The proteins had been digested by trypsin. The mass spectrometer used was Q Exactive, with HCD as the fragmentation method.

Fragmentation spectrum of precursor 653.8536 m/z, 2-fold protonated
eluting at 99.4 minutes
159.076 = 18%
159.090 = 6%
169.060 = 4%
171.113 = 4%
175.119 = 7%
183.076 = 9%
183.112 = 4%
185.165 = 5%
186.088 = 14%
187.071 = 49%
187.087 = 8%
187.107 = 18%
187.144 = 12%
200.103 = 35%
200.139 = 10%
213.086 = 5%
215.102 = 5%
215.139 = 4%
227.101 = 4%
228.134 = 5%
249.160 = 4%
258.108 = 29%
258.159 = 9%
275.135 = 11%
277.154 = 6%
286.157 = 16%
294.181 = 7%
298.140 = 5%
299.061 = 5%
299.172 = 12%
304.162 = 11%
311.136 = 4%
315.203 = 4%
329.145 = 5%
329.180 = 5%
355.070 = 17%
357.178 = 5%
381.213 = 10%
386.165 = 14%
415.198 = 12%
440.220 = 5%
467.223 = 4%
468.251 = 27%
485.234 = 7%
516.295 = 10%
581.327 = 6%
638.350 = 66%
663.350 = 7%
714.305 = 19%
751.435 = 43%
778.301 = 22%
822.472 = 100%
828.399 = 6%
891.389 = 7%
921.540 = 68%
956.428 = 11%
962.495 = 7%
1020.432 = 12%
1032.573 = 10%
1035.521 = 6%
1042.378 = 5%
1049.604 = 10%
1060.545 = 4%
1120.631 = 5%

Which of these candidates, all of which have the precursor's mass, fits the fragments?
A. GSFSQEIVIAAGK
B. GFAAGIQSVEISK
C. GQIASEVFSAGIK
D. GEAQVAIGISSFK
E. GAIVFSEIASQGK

Option D. Count the b and y ions that match: 0 for A, 1 for B, 2 for C, 13 for D and 0 for E.

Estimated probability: 99%
Annotation: 159.076 (a2), 169.060 (b2-H2O), 171.113 (int(VA)), 187.071 (b2), 200.103 (int(AQ)), 200.139 (int(QV-CO)), 228.134 (int(QV)), 258.108 (b3), 277.154 (y2-NH3), 294.181 (y2), 299.172 (int(AQV)), 311.136 (int(EAQ-H2O)), 329.145 (int(EAQ)), 381.213 (y3), 386.165 (b4), 467.223 (b5-H2O), 485.234 (b5), 516.295 (y10-H2O++), 581.327 (y5), 638.350 (y6), 751.435 (y7), 822.472 (y8), 921.540 (y9), 1032.573 (y10-NH3), 1049.604 (y10), 1120.631 (y11)
Probable second peptide in the scan: VWELPM(+15.99)DDER (2+, m/z 653.29): 175.119 (y1), 286.157 (b2), 304.162 (y2), 415.198 (b3), 778.301 (y6), 891.389 (y7), 1020.432 (y8)